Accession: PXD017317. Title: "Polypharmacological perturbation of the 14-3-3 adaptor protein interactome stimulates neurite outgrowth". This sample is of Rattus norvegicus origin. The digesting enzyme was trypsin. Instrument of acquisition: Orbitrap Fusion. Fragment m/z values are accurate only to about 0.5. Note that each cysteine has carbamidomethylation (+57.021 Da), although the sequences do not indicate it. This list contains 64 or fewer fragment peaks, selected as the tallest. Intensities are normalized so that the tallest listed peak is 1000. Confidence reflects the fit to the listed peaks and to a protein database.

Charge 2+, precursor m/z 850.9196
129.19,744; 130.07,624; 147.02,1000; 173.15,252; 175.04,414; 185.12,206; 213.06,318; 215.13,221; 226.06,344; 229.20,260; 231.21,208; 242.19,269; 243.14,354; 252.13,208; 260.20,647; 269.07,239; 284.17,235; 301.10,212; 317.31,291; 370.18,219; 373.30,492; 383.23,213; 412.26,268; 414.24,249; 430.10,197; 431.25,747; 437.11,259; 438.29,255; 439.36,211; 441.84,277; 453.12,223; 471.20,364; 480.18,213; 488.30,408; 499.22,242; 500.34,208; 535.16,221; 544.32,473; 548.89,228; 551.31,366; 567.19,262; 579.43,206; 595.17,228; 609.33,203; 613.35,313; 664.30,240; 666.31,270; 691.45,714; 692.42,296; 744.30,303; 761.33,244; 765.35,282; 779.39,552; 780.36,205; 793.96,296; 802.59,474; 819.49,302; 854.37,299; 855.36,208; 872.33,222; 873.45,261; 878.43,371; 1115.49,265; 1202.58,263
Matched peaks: 147.02 -> y1 +K, 260.20 -> y2 +L, 373.30 -> y3 +L, 488.30 -> y4 +D, 1202.58 -> y10, 231.21 -> b2 +ET, 499.22 -> b4 +MH, 613.35 -> b5 +N, 744.30 -> b6 +M, 872.33 -> b7 +Q, 129.19 -> y1-H2O, 242.19 -> y2-H2O, 243.14 -> y2-NH3, 213.06 -> b2-H2O, 595.17 -> b5-H2O, 854.37 -> b7-H2O
Ranking:
1) ETMHNMQLEVDLLK	very high, 99%
Formula: C72H121N19O24S2; Share of listed intensity explained: 31%; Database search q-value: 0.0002; Observed mass: 1699.825 Da; Order not fixed by the main ion series: E1-T2, M3-H4, L8-V10